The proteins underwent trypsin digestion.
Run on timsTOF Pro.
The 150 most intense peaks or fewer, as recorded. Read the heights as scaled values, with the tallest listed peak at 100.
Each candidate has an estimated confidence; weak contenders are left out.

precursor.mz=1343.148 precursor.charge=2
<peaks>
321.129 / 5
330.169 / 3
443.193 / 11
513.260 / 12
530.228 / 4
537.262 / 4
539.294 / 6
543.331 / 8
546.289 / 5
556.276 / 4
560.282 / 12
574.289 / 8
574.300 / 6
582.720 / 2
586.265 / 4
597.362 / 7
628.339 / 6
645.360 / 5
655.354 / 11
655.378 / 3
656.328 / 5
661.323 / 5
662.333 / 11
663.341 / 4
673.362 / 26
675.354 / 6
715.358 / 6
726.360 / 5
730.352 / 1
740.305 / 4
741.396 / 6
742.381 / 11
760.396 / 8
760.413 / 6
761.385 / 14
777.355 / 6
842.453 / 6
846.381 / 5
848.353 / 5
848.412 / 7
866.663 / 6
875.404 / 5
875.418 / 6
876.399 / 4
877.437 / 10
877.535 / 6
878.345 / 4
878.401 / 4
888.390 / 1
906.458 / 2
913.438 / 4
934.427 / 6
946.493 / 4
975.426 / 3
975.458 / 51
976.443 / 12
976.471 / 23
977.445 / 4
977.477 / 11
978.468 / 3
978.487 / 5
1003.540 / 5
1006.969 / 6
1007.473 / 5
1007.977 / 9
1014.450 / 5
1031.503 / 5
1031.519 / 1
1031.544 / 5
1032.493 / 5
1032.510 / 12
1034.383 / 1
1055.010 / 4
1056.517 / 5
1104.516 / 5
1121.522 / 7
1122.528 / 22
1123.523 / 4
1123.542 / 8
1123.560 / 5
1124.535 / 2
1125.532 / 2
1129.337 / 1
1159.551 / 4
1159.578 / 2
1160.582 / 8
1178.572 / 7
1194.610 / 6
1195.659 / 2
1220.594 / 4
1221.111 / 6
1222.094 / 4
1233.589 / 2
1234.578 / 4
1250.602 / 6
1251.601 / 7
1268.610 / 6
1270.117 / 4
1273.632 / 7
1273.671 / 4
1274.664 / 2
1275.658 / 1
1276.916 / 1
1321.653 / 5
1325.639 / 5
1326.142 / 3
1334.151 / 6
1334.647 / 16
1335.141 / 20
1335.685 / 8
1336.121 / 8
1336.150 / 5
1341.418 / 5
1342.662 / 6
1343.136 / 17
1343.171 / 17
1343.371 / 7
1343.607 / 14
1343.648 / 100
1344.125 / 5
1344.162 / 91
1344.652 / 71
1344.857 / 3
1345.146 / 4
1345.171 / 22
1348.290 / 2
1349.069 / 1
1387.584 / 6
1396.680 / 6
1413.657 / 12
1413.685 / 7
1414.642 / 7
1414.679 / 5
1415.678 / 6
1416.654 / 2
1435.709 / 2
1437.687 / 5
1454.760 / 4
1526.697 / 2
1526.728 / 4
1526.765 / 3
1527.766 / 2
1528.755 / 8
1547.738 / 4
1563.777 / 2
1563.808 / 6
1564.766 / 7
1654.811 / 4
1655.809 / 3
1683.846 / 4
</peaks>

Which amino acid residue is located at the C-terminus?
K (lysine).

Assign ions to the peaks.
662.33 (y6), 777.36 (y7 +D), 878.40 (y8 +T), 975.46 (y9 +P), 1122.53 (y10 +F), 1250.60 (y11 +Q), 1413.66 (y12 +Y), 1526.73 (y13 +I), 1654.81 (y14 +Q), 877.44 (y15²⁺ +V), 1006.97 (y18²⁺ +SN[+0.9840]G), 1056.52 (y19²⁺ +V), 1221.11 (y22²⁺ +SEL), 574.29 (b5), 673.36 (b6 +V), 760.40 (b7 +S), 875.42 (b8 +N[+0.9840]), 1031.50 (b10 +GV), 1159.55 (b11 +Q), 1435.71 (b13 +IY), 1563.78 (b14 +Q), 1104.52 (y10-H2O), 443.19 (b4-H2O), 556.28 (b5-H2O), 655.35 (b6-H2O), 742.38 (b7-H2O), 645.36 (a6), 1334.15 (precursor-H2O²⁺), 1334.65 (precursor-NH3²⁺), 663.34 (y6 isotope), 1007.47 (y18²⁺ isotope), 1007.98 (y18²⁺ 2nd isotope), 1123.52 (y10 isotope), 1124.54 (y10 2nd isotope), 1125.53 (y10 3rd isotope), 1251.60 (y11 isotope), 1335.14 (precursor-NH3²⁺ isotope), 1655.81 (y14 isotope)

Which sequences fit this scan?
LMSELVSN[+0.9840]GVQIYQFPTDDDTIAK
Assignment confidence: 0.95
Could also be: none close

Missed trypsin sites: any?
Zero.

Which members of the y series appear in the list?
y6, y7, y8, y9, y10, y11, y12, y13, y14, y15, y18, y19 and y22.

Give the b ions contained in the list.
b5, b6, b7, b8, b10, b11, b13 and b14.

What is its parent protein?
Septin-10 (SEPTIN10, Q9P0V9), residues 225 to 248.